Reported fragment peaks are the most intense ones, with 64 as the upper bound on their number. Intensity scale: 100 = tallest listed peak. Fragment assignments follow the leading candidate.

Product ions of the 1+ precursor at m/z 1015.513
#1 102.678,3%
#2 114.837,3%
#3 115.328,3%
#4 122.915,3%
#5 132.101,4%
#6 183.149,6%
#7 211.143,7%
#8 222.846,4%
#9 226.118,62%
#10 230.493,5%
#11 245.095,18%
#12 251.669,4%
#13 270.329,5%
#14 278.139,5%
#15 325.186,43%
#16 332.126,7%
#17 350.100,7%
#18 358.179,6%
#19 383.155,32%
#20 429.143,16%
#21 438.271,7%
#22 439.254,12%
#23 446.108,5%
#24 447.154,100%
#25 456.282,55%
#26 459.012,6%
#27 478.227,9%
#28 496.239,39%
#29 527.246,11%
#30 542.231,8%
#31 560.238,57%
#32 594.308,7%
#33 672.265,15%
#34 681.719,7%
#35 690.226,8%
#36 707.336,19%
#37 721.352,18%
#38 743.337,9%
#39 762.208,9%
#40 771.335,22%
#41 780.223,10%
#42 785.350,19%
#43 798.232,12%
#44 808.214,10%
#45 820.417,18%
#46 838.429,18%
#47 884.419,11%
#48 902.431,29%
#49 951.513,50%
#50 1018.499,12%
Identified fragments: 447.154 [int. PM[Oxidation]SD]; 560.238 [b5]; 456.282 [y4]; 951.513 [p-64]; 325.186 [int. PQV]; 496.239 [b5-64]; 902.431 [y8]; 785.350 [b7]; 721.352 [b7-64]; 820.417 [b8-64]; 838.429 [y8-64]; 672.265 [int. PM[Oxidation]SDPQ]; 439.254 [y4-17]; 884.419 [b8]; 542.231 [b5-18]; 211.143 [b2]; 332.126 [int. PM[Oxidation]S]; 438.271 [y4-18]; 350.100 [int. M[Oxidation]SD]; 183.149 [a2]; 358.179 [b3]; 132.101 [y1]
Proposed sequence: IPM[Oxidation]SDPQVL (99%)
PTMs: oxidation on M3
Formula: C44H74N10O15S
Calculated mass: 1014.5056 Da
Bond coverage: 6 of 8
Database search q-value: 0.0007
Source protein: FYVE, RhoGEF and PH domain-containing protein 3 (FGD3, Q5JSP0)
Residues: 627-635
Neutral mass: 1014.506 Da

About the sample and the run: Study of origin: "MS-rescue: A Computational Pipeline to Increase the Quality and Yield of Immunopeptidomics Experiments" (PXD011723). The biological material was derived from Homo sapiens. Immunopeptidomics of the Jurkat T-cell leukemia line, in which HLA class I peptides were isolated after cell lysis with different detergents at concentrations above or below their critical micelle concentration. The data serve to test a computational pipeline that refines peptide-spectrum assignment using the HLA allele binding specificities of the cell line. Experimental condition: strain: Jurkat; material: cells; health: T-cell acute lymphoblastic leukemia; treatment: lysis with sodium deoxycholate; dose: 0.25% (w/v); extract: HLA class I immunoprecipitation (W6/32); fraction: pooled even fractions. The experiment did not involve protease digestion of the sample. The peptides were measured on Orbitrap Fusion Lumos.